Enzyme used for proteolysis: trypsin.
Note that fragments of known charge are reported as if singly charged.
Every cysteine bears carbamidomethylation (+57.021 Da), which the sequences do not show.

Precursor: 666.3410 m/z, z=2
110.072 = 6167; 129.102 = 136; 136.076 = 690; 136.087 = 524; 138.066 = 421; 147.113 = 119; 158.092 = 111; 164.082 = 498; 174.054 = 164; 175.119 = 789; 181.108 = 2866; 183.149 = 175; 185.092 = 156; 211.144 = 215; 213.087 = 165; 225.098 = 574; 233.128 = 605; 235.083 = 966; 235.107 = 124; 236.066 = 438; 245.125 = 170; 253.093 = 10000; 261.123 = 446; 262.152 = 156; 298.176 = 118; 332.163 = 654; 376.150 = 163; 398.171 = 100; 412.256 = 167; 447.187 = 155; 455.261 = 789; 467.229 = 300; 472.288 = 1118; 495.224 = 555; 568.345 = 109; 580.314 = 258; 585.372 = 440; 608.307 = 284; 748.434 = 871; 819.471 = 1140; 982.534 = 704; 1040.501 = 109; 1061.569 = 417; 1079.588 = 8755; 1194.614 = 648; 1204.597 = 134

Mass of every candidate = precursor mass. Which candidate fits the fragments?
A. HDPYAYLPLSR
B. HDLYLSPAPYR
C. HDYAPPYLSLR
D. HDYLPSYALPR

A, that is, HDPYAYLPLSR.

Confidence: almost certain, 99%
Peak identities: y1 175.119; y2 262.152; y4 472.288; y5 585.372; y6 748.434; y7 819.471; y8 982.534; y9 1079.588; y10 1194.614; b2 253.093; y1-NH3 158.092; y2-NH3 245.125; y4-NH3 455.261; y5-NH3 568.345; y9-H2O 1061.569; b2-H2O 235.083; a2 225.098; int LP-CO 183.149; int DP-CO 185.092; int LP 211.144; int DP 213.087; int PY-CO 233.128; int YA 235.107; int PY 261.123; int PLS 298.176; int PYA 332.163; int DPY 376.150; int YAY 398.171; int DPYA 447.187; int PYAY 495.224; int PYAYL 608.307; imm. H 110.072; imm. Y 136.076